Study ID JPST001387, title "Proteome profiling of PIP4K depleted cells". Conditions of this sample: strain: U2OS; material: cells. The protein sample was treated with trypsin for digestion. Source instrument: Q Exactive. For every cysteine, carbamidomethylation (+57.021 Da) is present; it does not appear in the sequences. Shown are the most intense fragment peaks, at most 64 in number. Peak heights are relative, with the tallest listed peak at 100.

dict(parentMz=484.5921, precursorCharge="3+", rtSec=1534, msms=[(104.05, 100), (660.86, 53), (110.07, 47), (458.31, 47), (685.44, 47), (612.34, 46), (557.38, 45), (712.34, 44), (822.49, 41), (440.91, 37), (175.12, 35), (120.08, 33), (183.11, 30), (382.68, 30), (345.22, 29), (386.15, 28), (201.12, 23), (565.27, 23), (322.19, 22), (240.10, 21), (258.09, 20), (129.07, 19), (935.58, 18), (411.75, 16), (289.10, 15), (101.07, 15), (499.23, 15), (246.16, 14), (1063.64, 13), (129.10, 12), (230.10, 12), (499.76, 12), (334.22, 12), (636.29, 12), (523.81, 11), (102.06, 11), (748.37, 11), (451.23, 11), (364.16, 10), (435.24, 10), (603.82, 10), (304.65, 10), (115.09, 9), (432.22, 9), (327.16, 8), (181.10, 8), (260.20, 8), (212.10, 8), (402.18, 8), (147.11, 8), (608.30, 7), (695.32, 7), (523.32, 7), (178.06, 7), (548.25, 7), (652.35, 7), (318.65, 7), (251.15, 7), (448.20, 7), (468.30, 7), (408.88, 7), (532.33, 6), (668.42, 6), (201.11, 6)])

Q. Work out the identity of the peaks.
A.
Imm-M 104.05
y11++ 660.86
Imm-H 110.07
y4 458.31
y6 685.44
y10++ 612.34
y5 557.38
y7 822.49
y11+++ 440.91
y1 175.12
y3 345.22
PCQ internal 386.15
PC internal 258.09
y8 935.58
y7++ 411.75
CQ internal 289.10
Imm-Q 101.07
PCQL internal 499.23
y2 246.16
y9 1063.64
PC-CO internal 230.10
PCQLH internal 636.29
y9-NH3++ 523.81
y10-NH3++ 603.82
CQL internal 402.18
y11-NH3++ 652.35
LH internal 251.15
b7++ 448.20
y8++ 468.30
y9++ 532.33
a2 201.11

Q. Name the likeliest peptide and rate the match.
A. MPCQLHQVIVAR [0.99]